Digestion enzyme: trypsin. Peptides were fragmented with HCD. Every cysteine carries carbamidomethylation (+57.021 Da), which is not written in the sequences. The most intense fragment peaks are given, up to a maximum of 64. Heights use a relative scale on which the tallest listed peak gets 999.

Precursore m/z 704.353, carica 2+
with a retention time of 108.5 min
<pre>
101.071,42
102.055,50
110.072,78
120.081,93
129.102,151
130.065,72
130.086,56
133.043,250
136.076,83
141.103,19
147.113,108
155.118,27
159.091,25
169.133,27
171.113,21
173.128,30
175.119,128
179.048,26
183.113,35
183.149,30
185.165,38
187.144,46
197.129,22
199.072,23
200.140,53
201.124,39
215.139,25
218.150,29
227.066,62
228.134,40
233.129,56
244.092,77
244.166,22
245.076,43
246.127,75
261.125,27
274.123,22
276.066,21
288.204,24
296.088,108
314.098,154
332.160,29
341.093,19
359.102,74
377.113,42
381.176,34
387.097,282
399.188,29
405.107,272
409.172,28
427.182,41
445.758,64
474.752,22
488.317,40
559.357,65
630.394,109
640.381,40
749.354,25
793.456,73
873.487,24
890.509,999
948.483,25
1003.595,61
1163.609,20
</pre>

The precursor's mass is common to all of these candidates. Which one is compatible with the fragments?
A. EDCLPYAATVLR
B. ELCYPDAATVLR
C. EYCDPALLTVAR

EDCLPYAATVLR, listed as A.

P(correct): 0.99
Fragment ions: a1 = 102.055, Imm-C(cam) = 133.043, Imm-Y = 136.076, internal TV-CO = 173.128, y1 = 175.119, internal TV-H2O = 183.113, internal TV = 201.124, b2-H2O = 227.066, internal PY-CO = 233.129, b2 = 245.076, internal CL-CO = 246.127, internal PY = 261.125, internal CL = 274.123, internal DC = 276.066, y2 = 288.204, internal PYA = 332.160, a3 = 377.113, b3-H2O = 387.097, b3 = 405.107, y8(2+) = 445.758, y4 = 488.317, y5 = 559.357, y6 = 630.394, y7 = 793.456, y8-NH3 = 873.487, y8 = 890.509, y9 = 1003.595